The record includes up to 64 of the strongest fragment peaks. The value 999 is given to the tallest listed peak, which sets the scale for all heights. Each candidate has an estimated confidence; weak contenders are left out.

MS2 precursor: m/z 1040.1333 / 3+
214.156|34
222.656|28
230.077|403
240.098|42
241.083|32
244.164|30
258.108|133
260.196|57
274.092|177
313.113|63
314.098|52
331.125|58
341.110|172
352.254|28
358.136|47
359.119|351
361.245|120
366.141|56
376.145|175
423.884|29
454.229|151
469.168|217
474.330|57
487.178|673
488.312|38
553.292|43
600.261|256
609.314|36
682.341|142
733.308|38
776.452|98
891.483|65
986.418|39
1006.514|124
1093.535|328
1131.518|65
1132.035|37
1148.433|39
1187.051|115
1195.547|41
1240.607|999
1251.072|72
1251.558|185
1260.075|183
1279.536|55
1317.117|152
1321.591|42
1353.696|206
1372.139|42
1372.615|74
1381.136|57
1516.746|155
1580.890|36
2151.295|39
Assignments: 260.196 [y2 +IK]; 361.245 [y3 +T]; 474.330 [y4 +L]; 776.452 [y7 +SSQ]; 891.483 [y8 +D]; 1006.514 [y9 +D]; 1093.535 [y10 +S]; 1240.607 [y11 +F]; 1353.696 [y12 +I]; 1516.746 [y13 +Y]; 1131.518 [y19(2+)]; 1195.547 [y20(2+) +Q]; 1260.075 [y21(2+) +E]; 230.077 [b2 +(cam)-DG]; 359.119 [b3 +E]; 487.178 [b4 +Q]; 600.261 [b5 +I]; 986.418 [b8 +EQE]; 1187.051 [y20-NH3(2+)]; 1251.072 [y21-H2O(2+)]; 1251.558 [y21-NH3(2+)]; 1372.139 [y23-NH3(2+)]; 341.110 [b3-H2O]; 469.168 [b4-H2O]; 331.125 [a3]; 240.098 [int. EQ-H2O]; 258.108 [int. EQ]
Rank 1: (cam)-DGEQIEQEEDDEKYIFSDDSSQLTIK
Conf.: moderate, 70%
Could also be: D(cam)GEQIEQEEDDEKYIFSDDSSQLTIK - very low, 5%
The doubt is over which residue is modified.
Neutral mass: 3117.378 Da

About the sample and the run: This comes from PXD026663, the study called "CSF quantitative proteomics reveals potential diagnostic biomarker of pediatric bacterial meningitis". The sample under study is from Homo sapiens. Label-free proteomics of cerebrospinal fluid from children with bacterial meningitis, viral meningitis and non-infected hospital controls. The aim is to find proteins that distinguish bacterial meningitis from the other groups as diagnostic biomarkers. Recorded for this sample: material: cerebrospinal fluid. Cleaved with trypsin. Measured on Q Exactive. Fragments with a clear isotope pattern were recalculated as singly charged ions.